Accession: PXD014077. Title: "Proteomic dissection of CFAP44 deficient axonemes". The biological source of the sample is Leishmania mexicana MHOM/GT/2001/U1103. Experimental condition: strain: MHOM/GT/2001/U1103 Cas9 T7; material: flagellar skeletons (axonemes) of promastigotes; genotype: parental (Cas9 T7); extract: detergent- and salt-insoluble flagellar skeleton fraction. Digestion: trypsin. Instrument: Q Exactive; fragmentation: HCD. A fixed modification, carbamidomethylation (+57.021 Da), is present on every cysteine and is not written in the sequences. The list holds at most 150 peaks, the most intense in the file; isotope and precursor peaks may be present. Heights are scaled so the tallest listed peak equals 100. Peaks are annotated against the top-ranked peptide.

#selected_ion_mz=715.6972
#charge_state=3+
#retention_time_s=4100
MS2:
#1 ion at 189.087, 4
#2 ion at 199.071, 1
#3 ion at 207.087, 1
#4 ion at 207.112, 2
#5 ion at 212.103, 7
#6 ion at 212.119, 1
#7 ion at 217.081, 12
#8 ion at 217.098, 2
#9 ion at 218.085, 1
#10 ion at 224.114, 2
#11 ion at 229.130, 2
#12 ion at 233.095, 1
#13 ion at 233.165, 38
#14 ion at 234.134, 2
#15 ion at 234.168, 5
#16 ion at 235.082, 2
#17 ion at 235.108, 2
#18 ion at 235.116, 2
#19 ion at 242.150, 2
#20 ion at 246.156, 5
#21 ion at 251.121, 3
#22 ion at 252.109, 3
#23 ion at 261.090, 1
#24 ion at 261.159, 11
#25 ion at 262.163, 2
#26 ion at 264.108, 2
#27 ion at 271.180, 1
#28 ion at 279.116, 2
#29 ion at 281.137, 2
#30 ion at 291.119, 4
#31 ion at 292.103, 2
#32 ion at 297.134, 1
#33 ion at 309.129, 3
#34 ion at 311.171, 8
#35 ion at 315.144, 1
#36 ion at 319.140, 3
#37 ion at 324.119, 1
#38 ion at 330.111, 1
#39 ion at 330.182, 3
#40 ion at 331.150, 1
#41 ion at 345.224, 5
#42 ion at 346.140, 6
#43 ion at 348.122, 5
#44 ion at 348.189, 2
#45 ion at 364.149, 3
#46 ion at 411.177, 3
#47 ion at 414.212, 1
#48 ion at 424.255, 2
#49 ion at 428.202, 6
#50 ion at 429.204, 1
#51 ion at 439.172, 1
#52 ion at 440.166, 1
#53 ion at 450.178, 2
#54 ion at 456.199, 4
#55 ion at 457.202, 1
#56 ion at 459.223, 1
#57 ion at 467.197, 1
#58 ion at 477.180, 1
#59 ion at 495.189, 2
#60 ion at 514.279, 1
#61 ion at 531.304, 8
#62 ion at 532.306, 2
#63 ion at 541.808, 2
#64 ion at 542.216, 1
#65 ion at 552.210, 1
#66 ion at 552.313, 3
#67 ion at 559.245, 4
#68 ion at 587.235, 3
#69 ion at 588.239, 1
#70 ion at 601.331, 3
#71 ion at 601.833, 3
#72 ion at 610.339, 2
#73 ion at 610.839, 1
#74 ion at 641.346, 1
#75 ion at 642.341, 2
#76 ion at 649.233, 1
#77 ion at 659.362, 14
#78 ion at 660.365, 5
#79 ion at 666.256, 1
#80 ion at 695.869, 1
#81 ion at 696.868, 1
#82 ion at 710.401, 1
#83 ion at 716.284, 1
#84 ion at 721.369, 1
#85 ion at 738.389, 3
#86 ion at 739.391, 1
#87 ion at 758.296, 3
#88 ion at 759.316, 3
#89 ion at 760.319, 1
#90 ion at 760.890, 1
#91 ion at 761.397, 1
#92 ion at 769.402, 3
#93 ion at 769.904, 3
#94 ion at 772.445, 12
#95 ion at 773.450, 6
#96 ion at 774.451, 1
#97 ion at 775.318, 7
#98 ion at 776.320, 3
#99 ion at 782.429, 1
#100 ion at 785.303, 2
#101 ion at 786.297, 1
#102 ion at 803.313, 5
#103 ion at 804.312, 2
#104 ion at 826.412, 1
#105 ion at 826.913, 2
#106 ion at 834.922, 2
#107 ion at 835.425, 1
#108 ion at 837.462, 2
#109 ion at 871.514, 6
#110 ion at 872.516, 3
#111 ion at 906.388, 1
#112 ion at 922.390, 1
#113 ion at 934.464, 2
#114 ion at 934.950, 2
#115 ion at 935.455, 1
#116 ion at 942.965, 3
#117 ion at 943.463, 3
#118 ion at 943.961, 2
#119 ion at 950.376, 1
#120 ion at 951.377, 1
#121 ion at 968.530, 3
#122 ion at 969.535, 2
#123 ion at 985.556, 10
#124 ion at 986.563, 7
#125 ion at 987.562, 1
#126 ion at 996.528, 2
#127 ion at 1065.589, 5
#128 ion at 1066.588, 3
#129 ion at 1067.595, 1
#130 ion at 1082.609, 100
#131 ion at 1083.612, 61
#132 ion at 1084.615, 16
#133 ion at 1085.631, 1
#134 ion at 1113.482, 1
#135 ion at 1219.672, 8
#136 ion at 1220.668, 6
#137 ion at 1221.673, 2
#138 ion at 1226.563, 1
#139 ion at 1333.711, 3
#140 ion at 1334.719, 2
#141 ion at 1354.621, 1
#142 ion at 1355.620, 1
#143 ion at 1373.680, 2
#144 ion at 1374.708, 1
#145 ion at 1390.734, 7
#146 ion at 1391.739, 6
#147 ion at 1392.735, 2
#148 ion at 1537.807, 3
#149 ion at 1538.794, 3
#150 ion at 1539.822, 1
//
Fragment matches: 189.087 internal-SE-CO; 199.071 internal-SE-H2O; 207.112 internal-FS-CO; 212.103 internal-PN; 217.081 internal-SE; 217.098 internal-FS-H2O; 218.085 internal-SE isotope; 224.114 internal-NH-CO; 229.130 y2-NH3; 233.095 internal-EM-CO; 233.165 a2; 234.168 a2 isotope; 235.108 internal-FS; 242.150 internal-IQ; 246.156 y2; 251.121 internal-MF-CO; 252.109 internal-NH; 261.090 internal-EM; 261.159 b2; 262.163 b2 isotope; 279.116 internal-MF; 309.129 internal-GNH; 311.171 internal-PNV; 315.144 internal-QW; 319.140 internal-FGN; 330.111 internal-SEM-H2O; 330.182 y5++; 345.224 y3; 346.140 internal-FSE-H2O; 348.122 internal-SEM; 348.189 b3; 364.149 internal-FSE; 414.212 internal-QWV; 424.255 internal-PNVI; 450.178 internal-MFGN; 456.199 internal-FGNH; 457.202 internal-FGNH isotope; 459.223 b4-H2O; 495.189 internal-FSEM; 514.279 y4-NH3; 531.304 y4; 532.306 y4 isotope; 541.808 y9++; 552.313 internal-PNVIQ; 610.339 y10++; 610.839 y10++ isotope; 642.341 y5-NH3; 659.362 y5; 660.365 y5 isotope; 695.869 y12++; 738.389 internal-PNVIQW; 739.391 internal-PNVIQW isotope; 760.890 y13-NH3++; 761.397 y13-NH3++ isotope; 769.402 y13++; 769.904 y13++ isotope; 772.445 y6; 773.450 y6 isotope; 774.451 y6 2nd isotope; 826.412 y14-NH3++; 826.913 y14-NH3++ isotope; 834.922 y14++; 835.425 y14++ isotope; 871.514 y7; 872.516 y7 isotope; 942.965 y16++; 943.463 y16++ isotope; 943.961 y16++ 2nd isotope; 968.530 y8-NH3; 969.535 y8-NH3 isotope; 985.556 y8; 986.563 y8 isotope; 987.562 y8 2nd isotope; 1065.589 y9-NH3; 1066.588 y9-NH3 isotope; 1067.595 y9-NH3 2nd isotope; 1082.609 y9; 1083.612 y9 isotope; 1084.615 y9 2nd isotope; 1219.672 y10; 1220.668 y10 isotope; 1221.673 y10 2nd isotope; 1333.711 y11; 1334.719 y11 isotope; 1390.734 y12; 1391.739 y12 isotope; 1392.735 y12 2nd isotope; 1537.807 y13
Proposed sequence: IFSEMFGNHPNVIQWVAR
Assignment confidence: 99%
Other possibilities: n/a
Modifications: none
Mass error: +3.4 ppm
Explained intensity: 81%
Order taken from the database: I1-F2, A17-R18